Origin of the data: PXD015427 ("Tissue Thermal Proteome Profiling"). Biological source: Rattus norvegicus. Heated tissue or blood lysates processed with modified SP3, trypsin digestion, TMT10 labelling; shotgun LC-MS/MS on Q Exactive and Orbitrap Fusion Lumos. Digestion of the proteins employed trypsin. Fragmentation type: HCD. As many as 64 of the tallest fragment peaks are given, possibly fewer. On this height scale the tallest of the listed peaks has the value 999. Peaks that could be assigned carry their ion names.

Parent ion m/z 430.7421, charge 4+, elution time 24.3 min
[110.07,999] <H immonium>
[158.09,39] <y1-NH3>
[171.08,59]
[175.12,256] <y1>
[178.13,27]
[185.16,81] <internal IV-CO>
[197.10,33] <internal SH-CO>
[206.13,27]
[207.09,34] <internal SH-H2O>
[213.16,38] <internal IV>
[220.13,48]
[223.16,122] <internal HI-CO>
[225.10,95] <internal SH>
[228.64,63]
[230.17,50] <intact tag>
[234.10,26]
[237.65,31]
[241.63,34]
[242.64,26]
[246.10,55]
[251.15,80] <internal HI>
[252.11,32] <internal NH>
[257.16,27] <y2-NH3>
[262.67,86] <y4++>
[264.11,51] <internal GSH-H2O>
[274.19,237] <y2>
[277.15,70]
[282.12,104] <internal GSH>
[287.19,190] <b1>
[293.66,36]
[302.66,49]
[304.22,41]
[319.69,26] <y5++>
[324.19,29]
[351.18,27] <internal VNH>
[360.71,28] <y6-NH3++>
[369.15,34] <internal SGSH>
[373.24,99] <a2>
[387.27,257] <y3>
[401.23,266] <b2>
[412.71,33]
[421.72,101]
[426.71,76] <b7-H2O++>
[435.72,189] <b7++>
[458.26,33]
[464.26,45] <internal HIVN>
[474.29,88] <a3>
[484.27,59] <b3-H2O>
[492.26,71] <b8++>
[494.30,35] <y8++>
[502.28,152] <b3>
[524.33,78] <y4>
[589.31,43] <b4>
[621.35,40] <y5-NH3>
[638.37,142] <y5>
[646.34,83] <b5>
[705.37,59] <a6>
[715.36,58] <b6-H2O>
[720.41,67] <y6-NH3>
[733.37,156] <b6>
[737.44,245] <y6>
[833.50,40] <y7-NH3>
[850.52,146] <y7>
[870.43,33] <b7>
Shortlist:
- [+229.1629]-GNTSGSHIVNHLVR: 99%
Elemental formula: C70[13C]4H123N24[15N]O22
Calculated monoisotopic mass: 1718.9379 Da
Bonds covered: 13 of 13
Observed mass: 1718.939 Da
Order not fixed by the main ion series: none